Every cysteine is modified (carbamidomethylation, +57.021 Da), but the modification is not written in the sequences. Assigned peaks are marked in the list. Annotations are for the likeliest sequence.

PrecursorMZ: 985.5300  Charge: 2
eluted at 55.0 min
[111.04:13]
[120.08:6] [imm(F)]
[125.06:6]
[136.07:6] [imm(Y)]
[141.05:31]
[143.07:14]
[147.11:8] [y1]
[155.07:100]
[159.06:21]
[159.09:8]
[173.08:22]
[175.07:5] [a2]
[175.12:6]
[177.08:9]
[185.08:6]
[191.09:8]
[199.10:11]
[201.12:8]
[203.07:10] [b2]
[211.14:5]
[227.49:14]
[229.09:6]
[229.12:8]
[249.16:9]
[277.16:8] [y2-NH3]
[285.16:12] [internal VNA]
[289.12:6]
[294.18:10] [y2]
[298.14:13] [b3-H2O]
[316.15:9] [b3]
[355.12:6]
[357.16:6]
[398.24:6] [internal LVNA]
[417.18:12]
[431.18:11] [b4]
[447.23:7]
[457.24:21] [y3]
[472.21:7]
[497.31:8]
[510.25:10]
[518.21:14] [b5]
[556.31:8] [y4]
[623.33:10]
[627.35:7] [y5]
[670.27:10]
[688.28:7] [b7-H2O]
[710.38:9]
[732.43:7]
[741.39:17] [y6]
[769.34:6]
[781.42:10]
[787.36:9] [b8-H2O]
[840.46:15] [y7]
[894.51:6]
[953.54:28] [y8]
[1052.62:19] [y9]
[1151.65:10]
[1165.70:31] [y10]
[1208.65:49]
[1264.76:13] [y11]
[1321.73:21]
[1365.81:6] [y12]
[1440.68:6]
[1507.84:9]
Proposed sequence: DSLDSSTVLVLVNAVYFK
How sure: confident, 99%
Modifications: none; Intensity explained: 37%; Bond coverage: 16 of 17; Observed mass: 1969.045 Da; Order not shown by the fragments: D1-S2

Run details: This one is from Bos taurus. The enzyme used for digestion was trypsin. Instrument: Q Exactive HF; fragmentation: HCD.